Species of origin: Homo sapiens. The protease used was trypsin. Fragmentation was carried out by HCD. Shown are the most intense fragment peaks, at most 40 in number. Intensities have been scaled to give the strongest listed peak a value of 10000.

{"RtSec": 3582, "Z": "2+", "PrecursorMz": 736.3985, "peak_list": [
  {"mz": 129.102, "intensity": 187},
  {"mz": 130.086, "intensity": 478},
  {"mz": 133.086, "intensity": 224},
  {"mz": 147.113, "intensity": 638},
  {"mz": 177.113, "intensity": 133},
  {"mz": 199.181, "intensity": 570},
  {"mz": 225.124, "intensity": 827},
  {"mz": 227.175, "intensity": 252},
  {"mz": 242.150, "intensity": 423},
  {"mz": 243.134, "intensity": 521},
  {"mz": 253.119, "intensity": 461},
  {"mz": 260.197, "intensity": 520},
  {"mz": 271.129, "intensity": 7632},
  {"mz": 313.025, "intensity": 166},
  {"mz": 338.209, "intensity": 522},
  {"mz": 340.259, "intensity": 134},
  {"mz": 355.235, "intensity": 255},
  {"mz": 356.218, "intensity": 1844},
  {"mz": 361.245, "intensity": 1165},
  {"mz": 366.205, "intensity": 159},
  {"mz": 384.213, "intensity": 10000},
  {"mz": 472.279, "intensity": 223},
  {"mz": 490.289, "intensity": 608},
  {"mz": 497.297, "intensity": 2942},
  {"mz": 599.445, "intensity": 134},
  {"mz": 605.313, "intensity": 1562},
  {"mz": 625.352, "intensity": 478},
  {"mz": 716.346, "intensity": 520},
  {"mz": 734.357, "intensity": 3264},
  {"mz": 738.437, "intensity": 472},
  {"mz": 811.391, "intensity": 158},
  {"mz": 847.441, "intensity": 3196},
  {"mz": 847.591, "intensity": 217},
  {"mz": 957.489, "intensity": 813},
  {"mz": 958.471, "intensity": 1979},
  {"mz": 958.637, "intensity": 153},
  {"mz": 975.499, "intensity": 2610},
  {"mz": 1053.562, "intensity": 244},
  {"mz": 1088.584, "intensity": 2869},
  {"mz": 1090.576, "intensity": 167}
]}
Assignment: (ac)-DLLLQLEDETLK
Reliability: confident, 99%
Chemical formula: C65H110N14O24 | Calculated mass: 1470.7817 Da | Matched intensity: 94% | Cleavages seen: 10 of 11 | Protein match: Amyloid beta precursor protein binding family B member 1 (APBB1, O00213) | Location: 421-432 | Observed mass: 1470.782 Da | Order not shown by the fragments: D1-L2
Annotation:
147.113 → y1+
260.197 → y2+
361.245 → y3+
490.289 → y4+
605.313 → y5+
734.357 → y6+
847.441 → y7+
975.499 → y8+
1088.584 → y9+
271.129 → b2+
384.213 → b3+
497.297 → b4+
625.352 → b5+
738.437 → b6+
129.102 → y1-H2O+
130.086 → y1-NH3+
472.279 → y4-H2O+
716.346 → y6-H2O+
957.489 → y8-H2O+
958.471 → y8-NH3+
253.119 → b2-H2O+
366.205 → b3-H2O+
243.134 → a2+
356.218 → a3+
199.181 → internal-LL-CO
227.175 → internal-LL
242.150 → internal-LQ
340.259 → internal-LLL
355.235 → internal-LLQ